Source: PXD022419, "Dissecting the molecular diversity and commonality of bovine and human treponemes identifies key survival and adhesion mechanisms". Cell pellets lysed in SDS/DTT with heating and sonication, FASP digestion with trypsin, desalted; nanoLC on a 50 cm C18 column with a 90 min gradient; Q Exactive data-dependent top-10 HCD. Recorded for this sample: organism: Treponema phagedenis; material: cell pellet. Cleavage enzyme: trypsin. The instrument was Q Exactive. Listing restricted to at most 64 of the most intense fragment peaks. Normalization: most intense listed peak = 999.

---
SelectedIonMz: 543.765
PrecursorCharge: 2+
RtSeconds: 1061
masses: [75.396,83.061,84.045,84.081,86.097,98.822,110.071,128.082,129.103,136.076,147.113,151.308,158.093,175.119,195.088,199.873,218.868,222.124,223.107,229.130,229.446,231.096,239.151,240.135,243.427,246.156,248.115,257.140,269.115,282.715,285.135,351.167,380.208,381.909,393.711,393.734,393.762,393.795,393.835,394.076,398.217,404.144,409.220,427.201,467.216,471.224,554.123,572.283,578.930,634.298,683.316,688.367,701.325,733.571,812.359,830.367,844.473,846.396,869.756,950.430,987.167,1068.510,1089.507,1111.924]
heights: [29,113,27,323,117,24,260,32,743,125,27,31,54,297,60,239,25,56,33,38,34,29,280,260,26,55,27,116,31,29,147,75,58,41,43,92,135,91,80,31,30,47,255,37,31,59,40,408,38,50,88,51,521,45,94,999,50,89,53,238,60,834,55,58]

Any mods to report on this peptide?
None to report.

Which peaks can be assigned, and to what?
84.045 (imm(E-H2O)) | 84.081 (imm(K-NH3)) | 136.076 (imm(Y)) | 158.093 (y1-NH3+) | 175.119 (y1+) | 229.130 (y2-NH3+) | 239.151 (b2-H2O+) | 240.135 (b2-NH3+) | 246.156 (y2+) | 351.167 (y5++) | 409.220 (y3+) | 471.224 (y7-NH3++) | 572.283 (y4+) | 683.316 (y5-H2O+) | 701.325 (y5+) | 812.359 (y6-H2O+) | 830.367 (y6+)

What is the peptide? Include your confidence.
QKEEYYAR
Confidence: 0.99

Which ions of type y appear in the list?
y1, y2, y3, y4, y5 and y6.

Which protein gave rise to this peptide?
ATPase (FUT82_06425, A0A0B7GVU4, Treponema phagedenis), residues 50 to 57.